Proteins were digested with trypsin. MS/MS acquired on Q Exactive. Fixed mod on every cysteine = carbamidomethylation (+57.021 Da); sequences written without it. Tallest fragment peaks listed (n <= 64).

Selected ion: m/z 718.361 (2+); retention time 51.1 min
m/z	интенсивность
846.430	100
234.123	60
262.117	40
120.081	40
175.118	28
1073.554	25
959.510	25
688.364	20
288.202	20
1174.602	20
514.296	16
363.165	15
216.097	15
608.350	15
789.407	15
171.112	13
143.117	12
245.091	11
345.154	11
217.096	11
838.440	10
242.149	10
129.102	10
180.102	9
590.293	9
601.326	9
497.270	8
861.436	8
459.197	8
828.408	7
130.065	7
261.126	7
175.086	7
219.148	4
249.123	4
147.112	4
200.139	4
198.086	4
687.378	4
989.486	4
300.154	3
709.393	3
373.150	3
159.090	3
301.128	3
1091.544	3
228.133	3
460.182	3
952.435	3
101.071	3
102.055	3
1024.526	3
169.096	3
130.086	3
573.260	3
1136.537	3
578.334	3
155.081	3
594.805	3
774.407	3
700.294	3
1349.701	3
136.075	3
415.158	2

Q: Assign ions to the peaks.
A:
175.118	y(1)
288.202	y(2)
514.296	y(4)
601.326	y(5)
688.364	y(6)
789.407	y(7)
846.430	y(8)
959.510	y(9)
1073.554	y(10)
1174.602	y(11)
262.117	b(2)
363.165	b(3)
590.293	b(5)
497.270	y(4)-NH3
245.091	b(2)-NH3
345.154	b(3)-H2O
459.197	b(4)-H2O
460.182	b(4)-NH3
573.260	b(5)-NH3
234.123	a(2)
143.117	internal IG-CO
171.112	internal IG
198.086	internal TN-H2O
200.139	internal NI-CO
216.097	internal TN
228.133	internal NI
249.123	internal FT
102.055	E immonium
120.081	F immonium

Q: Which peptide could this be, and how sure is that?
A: NFTNIGTSSPELR
Match confidence: 0.99
Alternative assignments: none close

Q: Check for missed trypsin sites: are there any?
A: It has none.

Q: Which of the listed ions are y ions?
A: y1, y2, y4, y5, y6, y7, y8, y9, y10 and y11.

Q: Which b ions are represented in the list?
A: b2, b3 and b5.